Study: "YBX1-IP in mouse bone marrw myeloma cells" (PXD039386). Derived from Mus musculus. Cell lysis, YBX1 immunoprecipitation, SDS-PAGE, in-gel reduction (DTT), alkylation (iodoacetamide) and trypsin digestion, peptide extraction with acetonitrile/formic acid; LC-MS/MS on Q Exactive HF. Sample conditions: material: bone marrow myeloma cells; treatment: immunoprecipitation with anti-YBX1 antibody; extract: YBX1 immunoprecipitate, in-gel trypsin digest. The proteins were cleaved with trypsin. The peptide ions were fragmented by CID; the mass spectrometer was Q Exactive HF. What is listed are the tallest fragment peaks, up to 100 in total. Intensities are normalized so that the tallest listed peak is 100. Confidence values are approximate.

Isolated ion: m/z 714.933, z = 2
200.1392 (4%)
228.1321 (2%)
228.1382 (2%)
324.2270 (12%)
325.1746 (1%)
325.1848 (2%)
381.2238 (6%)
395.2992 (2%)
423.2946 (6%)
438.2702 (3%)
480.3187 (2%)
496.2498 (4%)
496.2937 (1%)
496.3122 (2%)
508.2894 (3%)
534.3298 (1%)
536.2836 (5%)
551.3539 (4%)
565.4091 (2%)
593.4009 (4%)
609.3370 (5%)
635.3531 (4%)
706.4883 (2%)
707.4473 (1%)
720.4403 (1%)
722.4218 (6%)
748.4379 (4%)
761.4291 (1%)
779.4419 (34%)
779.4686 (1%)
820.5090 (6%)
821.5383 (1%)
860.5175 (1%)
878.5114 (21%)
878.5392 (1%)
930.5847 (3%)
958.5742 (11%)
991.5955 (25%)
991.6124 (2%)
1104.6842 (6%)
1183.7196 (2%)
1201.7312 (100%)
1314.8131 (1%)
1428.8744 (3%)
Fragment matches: 381.22 is y3 +HPK, 496.25 is y4 +D, 609.34 is y5 +L, 722.42 is y6 +L, 779.44 is y7 +G, 878.51 is y8 +V, 991.60 is y9 +L, 496.29 is y9++, 1104.68 is y10 +I, 1201.73 is y11 +P, 1314.81 is y12 +I, 228.13 is b2 +[+57.0215]-GI, 325.18 is b3 +P, 438.27 is b4 +I, 551.35 is b5 +L, 707.45 is b7 +VG, 761.43 is y7-H2O, 1183.72 is y11-H2O, 200.14 is a2, 324.23 is IPI internal, 423.29 is PILV internal, 480.32 is PILVG internal, 593.40 is PILVGL internal
Best match: [+57.0215]-GIPILVGLLDHPK, probability 85%
Molecular formula: C67H113N17O17 | Cleavages seen: 10 of 12 | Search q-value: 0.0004 | Precursor neutral mass: 1427.851 Da | Order taken from the database: H11-K13